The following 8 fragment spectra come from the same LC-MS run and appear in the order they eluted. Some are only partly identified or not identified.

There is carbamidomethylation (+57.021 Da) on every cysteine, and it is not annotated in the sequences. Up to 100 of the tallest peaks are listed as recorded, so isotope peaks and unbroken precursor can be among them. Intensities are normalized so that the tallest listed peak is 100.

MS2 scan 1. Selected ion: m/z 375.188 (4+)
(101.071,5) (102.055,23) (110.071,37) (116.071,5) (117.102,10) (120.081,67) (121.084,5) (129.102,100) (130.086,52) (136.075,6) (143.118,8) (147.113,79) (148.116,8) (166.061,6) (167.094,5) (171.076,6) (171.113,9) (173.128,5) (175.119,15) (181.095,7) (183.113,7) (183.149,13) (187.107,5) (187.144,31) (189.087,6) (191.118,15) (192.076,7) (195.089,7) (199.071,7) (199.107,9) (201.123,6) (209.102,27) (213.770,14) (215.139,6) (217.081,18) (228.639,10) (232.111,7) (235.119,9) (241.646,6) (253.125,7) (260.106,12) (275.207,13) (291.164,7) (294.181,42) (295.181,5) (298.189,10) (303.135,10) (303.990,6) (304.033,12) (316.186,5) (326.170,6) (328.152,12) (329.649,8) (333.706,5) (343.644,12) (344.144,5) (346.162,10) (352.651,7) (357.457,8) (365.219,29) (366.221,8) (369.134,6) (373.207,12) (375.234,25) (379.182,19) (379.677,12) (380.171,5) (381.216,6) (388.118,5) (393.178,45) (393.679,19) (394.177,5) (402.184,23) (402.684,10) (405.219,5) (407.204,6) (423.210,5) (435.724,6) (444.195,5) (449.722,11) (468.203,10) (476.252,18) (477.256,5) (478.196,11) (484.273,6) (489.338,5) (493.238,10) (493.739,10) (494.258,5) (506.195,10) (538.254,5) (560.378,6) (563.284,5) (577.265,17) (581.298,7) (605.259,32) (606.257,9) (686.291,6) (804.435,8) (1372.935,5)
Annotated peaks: none
Best match: no peptide assigned

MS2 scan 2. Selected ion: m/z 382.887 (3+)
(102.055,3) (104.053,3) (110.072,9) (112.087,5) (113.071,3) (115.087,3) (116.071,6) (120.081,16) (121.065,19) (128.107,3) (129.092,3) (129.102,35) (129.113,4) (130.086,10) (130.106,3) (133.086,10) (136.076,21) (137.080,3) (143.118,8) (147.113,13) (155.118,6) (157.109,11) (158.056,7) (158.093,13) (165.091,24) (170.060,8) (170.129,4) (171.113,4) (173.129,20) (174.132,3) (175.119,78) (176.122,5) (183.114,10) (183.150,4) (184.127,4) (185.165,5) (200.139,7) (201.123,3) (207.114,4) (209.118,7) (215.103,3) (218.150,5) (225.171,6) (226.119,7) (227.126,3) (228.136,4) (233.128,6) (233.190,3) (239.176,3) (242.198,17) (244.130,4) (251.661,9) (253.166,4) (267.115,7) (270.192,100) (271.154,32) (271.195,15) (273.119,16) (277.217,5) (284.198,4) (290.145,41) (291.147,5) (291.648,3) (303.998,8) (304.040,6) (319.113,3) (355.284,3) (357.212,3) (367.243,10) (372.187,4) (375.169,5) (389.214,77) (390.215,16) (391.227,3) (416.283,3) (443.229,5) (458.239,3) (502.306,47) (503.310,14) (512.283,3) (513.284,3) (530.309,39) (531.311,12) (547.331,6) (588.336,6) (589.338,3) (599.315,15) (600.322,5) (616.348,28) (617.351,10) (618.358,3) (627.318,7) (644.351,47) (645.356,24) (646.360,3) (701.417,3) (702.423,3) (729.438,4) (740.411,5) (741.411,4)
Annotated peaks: none
Best match: unassigned

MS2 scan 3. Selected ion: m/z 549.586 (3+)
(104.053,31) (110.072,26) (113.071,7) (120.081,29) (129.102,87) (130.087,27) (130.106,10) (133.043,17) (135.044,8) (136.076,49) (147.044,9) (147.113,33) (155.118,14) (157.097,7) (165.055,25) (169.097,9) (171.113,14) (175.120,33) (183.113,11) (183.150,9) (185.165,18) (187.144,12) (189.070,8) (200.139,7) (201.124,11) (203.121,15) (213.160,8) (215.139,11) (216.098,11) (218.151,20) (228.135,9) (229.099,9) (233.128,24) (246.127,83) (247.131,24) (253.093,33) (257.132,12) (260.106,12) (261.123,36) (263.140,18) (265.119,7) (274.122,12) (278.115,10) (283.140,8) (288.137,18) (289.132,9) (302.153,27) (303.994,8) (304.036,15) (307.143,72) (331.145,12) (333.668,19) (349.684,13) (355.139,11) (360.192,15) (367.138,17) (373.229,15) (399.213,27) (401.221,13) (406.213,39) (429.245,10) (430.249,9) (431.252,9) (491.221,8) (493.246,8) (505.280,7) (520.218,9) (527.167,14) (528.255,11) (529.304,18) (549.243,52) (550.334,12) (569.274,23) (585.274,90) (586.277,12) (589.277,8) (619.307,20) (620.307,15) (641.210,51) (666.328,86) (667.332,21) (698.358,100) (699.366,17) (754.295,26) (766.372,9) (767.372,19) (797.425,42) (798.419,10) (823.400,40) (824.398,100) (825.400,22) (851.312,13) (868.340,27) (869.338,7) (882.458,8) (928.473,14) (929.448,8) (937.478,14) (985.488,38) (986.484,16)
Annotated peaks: none
Best match: unidentified

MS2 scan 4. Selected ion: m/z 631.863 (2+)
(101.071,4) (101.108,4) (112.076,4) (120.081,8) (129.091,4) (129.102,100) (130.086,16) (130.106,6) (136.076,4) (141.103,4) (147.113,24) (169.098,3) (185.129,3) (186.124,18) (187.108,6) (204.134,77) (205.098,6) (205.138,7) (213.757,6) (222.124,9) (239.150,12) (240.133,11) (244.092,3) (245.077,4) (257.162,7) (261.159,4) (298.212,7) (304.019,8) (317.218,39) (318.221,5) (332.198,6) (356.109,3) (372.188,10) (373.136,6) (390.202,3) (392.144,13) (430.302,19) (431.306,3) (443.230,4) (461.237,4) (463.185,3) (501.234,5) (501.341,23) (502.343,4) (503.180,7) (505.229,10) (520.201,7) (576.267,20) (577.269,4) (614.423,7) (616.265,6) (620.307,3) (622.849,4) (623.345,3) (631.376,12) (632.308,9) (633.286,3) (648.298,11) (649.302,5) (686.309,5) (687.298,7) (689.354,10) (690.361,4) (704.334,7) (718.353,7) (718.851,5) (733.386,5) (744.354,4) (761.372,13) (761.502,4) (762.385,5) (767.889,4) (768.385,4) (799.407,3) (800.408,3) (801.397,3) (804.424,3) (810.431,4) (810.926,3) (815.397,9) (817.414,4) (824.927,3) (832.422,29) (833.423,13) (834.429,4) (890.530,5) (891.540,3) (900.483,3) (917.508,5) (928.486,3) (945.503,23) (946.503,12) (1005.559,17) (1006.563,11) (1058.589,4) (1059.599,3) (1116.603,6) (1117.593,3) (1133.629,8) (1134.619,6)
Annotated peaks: none
Best match: not identified
Part of the spectrum fits: KQDEFIALLGK (2+, m/z 631.36): y1 147.113, y2 204.134, b2 257.162, y3 317.218, b3 372.188, y4 430.302, b4 501.234, y5 501.341, y6 614.423, b5 648.298, b7 832.422, y8 890.530, b8 945.503, y9 1005.559, b9 1058.589

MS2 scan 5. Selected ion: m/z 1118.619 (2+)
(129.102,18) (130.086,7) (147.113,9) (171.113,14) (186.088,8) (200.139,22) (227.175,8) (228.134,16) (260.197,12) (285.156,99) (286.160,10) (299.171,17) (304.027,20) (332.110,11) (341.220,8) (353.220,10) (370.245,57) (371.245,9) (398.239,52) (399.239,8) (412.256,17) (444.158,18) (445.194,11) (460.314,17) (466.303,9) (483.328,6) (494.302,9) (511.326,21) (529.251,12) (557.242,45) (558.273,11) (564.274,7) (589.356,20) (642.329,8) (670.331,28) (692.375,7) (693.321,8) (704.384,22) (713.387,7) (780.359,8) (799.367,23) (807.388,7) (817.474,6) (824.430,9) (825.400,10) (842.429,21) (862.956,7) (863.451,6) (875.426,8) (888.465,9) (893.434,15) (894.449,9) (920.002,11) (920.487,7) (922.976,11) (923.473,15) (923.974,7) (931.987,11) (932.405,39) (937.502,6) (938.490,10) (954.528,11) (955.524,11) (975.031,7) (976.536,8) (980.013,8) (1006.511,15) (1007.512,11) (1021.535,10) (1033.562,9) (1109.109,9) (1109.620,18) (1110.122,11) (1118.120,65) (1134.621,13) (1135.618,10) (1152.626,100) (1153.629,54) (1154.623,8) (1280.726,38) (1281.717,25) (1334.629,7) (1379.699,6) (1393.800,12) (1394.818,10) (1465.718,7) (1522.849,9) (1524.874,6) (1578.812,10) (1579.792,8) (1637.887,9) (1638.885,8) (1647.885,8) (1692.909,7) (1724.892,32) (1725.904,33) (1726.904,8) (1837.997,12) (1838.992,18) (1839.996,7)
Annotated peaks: none
Best match: no reliable match

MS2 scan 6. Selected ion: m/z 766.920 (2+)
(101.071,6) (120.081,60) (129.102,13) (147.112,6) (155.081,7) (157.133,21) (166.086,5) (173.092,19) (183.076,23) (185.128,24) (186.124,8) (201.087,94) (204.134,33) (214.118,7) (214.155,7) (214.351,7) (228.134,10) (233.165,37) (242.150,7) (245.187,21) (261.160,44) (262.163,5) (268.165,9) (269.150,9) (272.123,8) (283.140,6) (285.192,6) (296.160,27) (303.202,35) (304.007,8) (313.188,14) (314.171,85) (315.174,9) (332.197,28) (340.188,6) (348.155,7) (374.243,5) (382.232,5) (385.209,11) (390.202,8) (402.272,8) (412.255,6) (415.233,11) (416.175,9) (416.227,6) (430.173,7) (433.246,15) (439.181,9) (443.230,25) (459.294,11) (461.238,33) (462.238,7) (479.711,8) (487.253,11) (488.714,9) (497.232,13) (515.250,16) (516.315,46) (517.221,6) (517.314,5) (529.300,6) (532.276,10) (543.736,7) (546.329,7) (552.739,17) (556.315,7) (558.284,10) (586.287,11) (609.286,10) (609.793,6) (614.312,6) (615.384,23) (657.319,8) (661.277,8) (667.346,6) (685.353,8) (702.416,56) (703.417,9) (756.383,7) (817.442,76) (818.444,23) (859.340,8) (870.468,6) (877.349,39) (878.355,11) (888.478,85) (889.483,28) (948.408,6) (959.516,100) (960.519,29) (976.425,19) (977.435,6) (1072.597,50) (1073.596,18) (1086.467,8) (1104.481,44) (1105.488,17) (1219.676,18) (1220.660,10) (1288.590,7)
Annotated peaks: none
Best match: unknown

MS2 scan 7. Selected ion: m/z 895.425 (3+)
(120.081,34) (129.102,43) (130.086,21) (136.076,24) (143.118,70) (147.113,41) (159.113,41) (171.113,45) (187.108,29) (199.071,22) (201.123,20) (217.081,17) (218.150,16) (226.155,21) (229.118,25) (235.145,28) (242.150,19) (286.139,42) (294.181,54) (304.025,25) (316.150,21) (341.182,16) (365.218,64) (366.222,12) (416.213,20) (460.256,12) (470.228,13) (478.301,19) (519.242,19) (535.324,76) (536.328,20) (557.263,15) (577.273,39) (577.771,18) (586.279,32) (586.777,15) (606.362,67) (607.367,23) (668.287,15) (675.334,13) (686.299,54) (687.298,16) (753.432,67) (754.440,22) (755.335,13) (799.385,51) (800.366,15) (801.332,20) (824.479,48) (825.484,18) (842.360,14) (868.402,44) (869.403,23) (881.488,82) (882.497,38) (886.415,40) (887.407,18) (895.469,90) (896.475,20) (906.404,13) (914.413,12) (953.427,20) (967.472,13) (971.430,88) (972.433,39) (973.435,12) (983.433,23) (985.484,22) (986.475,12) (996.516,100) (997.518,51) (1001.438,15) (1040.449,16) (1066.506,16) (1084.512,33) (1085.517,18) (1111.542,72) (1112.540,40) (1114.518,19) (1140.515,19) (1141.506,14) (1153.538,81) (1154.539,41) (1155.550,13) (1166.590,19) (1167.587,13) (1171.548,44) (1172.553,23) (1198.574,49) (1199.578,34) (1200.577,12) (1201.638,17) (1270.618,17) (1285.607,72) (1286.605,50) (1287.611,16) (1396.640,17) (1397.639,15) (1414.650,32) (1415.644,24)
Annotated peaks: none
Best match: no peptide assigned

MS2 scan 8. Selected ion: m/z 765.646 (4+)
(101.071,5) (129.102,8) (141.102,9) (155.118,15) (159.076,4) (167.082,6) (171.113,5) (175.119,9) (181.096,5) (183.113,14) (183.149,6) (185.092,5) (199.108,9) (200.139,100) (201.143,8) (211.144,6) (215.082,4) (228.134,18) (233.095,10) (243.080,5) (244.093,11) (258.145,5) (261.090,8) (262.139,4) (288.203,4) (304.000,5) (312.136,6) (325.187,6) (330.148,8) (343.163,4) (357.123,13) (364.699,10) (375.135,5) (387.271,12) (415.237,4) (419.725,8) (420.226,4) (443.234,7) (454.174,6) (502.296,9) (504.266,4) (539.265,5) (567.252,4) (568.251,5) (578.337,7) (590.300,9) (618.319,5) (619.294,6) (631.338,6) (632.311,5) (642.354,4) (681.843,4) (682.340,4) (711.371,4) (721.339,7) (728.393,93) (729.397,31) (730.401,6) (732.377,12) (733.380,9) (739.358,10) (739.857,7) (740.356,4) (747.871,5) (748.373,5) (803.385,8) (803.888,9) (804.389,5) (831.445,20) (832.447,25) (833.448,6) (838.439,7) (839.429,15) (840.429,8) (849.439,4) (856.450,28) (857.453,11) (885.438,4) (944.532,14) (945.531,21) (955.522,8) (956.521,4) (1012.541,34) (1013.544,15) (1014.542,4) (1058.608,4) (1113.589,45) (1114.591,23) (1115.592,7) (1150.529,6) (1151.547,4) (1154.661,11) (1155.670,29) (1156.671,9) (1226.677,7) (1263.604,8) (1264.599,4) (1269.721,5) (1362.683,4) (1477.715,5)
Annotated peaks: none
Best match: none found

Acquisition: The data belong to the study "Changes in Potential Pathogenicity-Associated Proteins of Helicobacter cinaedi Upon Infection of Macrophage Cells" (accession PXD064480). Sample organism: Helicobacter cinaedi CCUG 18818 = ATCC BAA-847. Experimental condition: strain: ATCC BAA-847. Digestion of the proteins employed trypsin. Instrument: Q Exactive HF.